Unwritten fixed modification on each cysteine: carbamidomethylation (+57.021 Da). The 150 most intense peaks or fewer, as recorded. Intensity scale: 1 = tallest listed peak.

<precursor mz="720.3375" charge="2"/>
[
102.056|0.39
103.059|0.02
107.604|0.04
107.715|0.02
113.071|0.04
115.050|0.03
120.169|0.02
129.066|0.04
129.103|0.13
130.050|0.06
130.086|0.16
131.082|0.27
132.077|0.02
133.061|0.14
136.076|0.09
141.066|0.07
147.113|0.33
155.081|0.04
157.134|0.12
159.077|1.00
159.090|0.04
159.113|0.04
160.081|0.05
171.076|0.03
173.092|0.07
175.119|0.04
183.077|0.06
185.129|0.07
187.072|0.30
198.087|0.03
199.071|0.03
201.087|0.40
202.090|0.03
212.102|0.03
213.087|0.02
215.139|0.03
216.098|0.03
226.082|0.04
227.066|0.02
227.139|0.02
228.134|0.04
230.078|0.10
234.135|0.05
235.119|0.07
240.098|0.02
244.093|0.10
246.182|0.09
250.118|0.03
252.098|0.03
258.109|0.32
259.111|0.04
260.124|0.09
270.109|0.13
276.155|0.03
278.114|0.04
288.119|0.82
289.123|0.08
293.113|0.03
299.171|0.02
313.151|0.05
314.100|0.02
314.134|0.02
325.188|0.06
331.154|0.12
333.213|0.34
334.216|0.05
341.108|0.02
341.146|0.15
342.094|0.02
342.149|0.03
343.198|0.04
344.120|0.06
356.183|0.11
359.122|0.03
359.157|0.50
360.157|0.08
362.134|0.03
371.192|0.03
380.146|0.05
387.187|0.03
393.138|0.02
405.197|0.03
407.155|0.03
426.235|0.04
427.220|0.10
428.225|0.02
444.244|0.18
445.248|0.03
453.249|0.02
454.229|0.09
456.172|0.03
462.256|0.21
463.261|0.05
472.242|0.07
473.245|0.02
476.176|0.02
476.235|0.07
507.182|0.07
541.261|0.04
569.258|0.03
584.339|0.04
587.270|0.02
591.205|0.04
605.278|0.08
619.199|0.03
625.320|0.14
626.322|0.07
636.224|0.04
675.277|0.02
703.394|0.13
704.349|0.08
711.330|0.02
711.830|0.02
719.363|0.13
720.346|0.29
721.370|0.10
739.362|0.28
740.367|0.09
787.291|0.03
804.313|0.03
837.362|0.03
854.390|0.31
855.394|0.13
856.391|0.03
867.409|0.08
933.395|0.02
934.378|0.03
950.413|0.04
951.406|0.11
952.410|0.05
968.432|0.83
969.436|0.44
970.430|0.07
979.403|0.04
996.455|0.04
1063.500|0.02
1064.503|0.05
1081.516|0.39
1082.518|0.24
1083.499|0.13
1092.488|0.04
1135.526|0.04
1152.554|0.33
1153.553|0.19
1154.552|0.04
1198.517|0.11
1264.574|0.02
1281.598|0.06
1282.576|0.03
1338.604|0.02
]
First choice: TGEALNDNYESVK (secure, 99%)
Formula: C60H94N16O25
Mass error: +2.0 ppm
Matched intensity: 76%
Bonds covered: 11 of 12
Neutral mass: 1438.660 Da
Residues the ladder does not order: T1-G2
Fragment ions: [(159.077, "b2"), (968.432, "y8"), (288.119, "b3"), (359.157, "b4"), (969.436, "y8 isotope"), (201.087, "int EA"), (102.056, "imm(E)"), (1081.516, "y9"), (333.213, "y3"), (147.113, "y1"), (1152.554, "y10"), (258.109, "int GEA"), (854.390, "y7"), (187.072, "int GE"), (739.362, "y6"), (131.082, "a2"), (1082.518, "y9 isotope"), (462.256, "y4"), (1153.553, "y10 isotope"), (444.244, "y4-H2O"), (130.086, "y1-NH3"), (341.146, "b4-H2O"), (625.320, "y5"), (129.103, "y1-H2O"), (270.109, "b3-H2O"), (855.394, "y7 isotope"), (157.134, "int AL-CO"), (951.406, "y8-NH3"), (230.078, "int ND"), (260.124, "a3"), (454.229, "b5-H2O"), (136.076, "imm(Y)"), (246.182, "y2"), (740.367, "y6 isotope"), (289.123, "b3 isotope"), (360.157, "b4 isotope"), (141.066, "b2-H2O"), (173.092, "int EA-CO"), (472.242, "b5"), (970.430, "y8 2nd isotope"), (626.322, "y5 isotope"), (185.129, "int AL"), (507.182, "int NDNY"), (183.077, "int EA-H2O"), (344.120, "int NDN"), (1281.598, "y11"), (463.261, "y4 isotope"), (952.410, "y8-NH3 isotope"), (334.216, "y3 isotope"), (380.146, "int YES"), (160.081, "b2 isotope"), (278.114, "int NY"), (1154.552, "y10 2nd isotope"), (228.134, "int LN"), (259.111, "int GEA isotope"), (541.261, "y9++"), (1135.526, "y10-NH3"), (293.113, "int YE"), (407.155, "int NYE"), (342.149, "b4-H2O isotope"), (569.258, "b6-NH3"), (362.134, "int YES-H2O"), (445.248, "y4-H2O isotope"), (371.192, "int GEAL"), (202.090, "int EA isotope"), (856.391, "y7 2nd isotope"), (837.362, "y7-NH3"), (250.118, "int NY-CO"), (299.171, "int ALN"), (393.138, "int DNY"), (240.098, "int GEA-H2O"), (1264.574, "y11-NH3"), (1063.500, "y9-H2O"), (103.059, "imm(E) isotope"), (711.830, "p-NH3++"), (473.245, "b5 isotope"), (711.330, "p-H2O++")]

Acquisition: Digestion enzyme: trypsin. The experiment used HCD for fragmentation.